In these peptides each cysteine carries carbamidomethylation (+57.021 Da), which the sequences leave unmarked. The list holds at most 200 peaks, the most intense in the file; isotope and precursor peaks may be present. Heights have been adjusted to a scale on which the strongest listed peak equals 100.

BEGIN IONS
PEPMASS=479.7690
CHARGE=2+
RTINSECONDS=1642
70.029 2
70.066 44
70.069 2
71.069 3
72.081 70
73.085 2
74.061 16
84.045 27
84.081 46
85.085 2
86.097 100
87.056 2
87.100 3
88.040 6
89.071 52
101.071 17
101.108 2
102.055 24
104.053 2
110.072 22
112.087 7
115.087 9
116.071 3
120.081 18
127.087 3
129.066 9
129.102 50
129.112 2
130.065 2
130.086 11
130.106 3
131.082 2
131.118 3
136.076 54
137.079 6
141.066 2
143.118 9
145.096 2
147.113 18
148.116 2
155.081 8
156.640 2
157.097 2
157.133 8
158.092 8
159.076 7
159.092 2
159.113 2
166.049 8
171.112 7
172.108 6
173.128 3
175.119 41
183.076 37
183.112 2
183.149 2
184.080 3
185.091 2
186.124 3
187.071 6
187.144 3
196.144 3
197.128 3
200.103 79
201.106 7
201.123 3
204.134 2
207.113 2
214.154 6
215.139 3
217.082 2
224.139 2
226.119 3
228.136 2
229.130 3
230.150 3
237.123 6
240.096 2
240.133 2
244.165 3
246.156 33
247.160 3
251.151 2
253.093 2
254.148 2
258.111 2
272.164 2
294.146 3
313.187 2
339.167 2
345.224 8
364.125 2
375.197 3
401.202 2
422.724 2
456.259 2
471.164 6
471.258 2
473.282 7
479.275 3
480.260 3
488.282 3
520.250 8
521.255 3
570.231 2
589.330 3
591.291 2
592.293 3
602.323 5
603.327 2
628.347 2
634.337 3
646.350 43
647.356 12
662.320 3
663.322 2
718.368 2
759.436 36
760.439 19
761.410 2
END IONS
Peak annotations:
175.119	y1 +R
246.156	y2 +A
375.197	y3 +E
488.282	y4 +I
589.330	y5 +T
646.350	y6 +G
759.436	y7 +I
200.103	b2 +AQ
313.187	b3 +I
471.258	b5 +GT
158.092	y1-NH3
229.130	y2-NH3
183.076	b2-NH3
172.108	a2
401.202	GTIE internal
74.061	imm. T
84.045	imm. E-H2O
86.097	imm. L/I
101.071	imm. Q
102.055	imm. E
112.087	imm. R-NH3
129.112	imm. R
87.100	imm. L/I M+1
184.080	b2-NH3 M+1
201.106	b2 M+1
247.160	y2 M+1
647.356	y6 M+1
760.439	y7 M+1
Proposed sequence: AQIGTIEAR
How sure: 0.99
Modifications: none; Molecular formula: C40H71N13O14; Monoisotopic mass: 957.5243 Da; Intensity explained: 45%; Cleavages seen: 7 of 8; Protein match: ATP synthase CF0 B subunit (atpF, G9FIC4); Taxon: Phaeocystis antarctica; Stretches of unproven order: A1-Q2

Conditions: Organism(s): Phaeocystis antarctica. The digest was prepared with trypsin. The instrument used was Q Exactive.